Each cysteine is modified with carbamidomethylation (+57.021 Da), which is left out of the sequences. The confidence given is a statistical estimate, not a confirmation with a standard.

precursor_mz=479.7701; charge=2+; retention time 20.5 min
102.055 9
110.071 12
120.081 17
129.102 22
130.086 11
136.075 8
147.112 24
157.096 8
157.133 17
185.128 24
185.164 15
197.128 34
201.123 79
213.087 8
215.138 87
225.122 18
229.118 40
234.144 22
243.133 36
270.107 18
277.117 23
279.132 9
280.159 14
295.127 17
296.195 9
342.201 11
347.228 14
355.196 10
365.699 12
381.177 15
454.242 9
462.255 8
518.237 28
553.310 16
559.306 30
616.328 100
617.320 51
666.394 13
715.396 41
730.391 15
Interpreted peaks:
* 147.112 = y1+
* 234.144 = y2+
* 347.228 = y3+
* 462.255 = y4+
* 559.306 = y5+
* 280.159 = y5++
* 616.328 = y6+
* 715.396 = y7+
* 243.133 = b2+
* 342.201 = b3+
* 129.102 = y1-H2O+
* 130.086 = y1-NH3+
* 225.122 = b2-H2O+
* 102.055 = a1+
* 215.138 = a2+
* 157.096 = int(VG)
* 201.123 = int(LS)
* 213.087 = int(PD)
* 229.118 = int(DL)
* 270.107 = int(GPD)
Proposed sequence: ELVGPDLSK via the M+1 peak
ID confidence: strong, 90%
Modifications: none
Molecular formula: C42H72N10O15
Calculated mass: 956.5179 Da
Matched intensity: 63%
Stretches of unproven order: E1-L2

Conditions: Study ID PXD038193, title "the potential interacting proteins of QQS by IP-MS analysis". The sample analysed here came from Arabidopsis thaliana. Peptides were generated by digestion with trypsin. Run on LTQ, fragmented with HCD.